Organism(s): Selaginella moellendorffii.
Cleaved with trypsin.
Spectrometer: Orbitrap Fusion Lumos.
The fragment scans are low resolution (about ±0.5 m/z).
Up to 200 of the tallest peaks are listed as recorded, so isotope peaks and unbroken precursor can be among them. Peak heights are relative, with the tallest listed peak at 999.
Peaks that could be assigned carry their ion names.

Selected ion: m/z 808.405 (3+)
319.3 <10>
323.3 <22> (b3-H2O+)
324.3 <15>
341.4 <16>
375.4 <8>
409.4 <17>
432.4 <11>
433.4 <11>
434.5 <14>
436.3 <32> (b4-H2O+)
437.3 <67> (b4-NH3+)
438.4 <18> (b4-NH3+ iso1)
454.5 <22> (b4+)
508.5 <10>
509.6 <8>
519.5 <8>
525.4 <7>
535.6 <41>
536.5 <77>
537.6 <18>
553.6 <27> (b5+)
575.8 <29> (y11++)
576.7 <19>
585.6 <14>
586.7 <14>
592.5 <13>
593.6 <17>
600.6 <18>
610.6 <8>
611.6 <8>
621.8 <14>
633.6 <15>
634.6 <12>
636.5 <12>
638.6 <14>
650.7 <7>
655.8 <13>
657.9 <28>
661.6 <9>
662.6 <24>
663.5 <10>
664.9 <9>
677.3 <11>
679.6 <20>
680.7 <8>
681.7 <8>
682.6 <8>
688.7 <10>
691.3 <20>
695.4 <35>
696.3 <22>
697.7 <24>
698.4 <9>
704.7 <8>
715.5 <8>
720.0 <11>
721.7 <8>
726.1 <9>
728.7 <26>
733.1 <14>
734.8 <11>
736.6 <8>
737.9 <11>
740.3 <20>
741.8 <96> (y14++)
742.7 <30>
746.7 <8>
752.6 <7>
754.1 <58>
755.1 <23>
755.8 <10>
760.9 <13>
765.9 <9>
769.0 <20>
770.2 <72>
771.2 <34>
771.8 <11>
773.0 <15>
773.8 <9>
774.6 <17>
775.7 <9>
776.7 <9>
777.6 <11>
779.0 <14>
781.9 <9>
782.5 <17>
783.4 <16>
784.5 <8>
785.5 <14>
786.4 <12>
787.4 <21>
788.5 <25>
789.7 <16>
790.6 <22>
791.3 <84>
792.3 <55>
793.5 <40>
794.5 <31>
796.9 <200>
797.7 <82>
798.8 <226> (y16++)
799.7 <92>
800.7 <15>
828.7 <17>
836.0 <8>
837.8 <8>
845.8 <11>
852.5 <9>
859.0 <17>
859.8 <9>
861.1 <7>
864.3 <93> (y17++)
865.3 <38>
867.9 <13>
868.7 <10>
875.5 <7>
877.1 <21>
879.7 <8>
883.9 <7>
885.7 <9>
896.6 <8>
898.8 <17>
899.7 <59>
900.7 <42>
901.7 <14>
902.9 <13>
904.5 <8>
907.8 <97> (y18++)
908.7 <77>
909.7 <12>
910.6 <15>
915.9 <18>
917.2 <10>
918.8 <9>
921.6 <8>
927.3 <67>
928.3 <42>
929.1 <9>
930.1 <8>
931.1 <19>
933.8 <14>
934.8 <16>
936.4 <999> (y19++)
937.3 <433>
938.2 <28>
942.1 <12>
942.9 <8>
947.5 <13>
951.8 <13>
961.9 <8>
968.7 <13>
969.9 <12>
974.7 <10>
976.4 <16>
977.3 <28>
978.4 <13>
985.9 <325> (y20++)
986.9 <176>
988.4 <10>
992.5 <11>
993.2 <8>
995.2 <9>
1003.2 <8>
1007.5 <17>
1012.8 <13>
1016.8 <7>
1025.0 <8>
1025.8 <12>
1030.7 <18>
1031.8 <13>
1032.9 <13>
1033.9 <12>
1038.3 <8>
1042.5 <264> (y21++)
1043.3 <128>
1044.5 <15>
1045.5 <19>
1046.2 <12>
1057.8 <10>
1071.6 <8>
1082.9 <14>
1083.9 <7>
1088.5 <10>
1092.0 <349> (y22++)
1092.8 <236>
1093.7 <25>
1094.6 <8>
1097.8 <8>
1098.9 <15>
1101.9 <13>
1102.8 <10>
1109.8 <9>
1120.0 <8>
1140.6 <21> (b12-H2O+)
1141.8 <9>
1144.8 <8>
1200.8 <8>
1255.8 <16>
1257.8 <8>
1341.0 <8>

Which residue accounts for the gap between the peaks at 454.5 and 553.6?
A residue mass of 99.1, that of valine (V), matches the observed gap of 99.1.

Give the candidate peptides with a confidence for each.
QIVLVGSMGGTDDNHPLNSLGNGK
Estimated confidence: 99%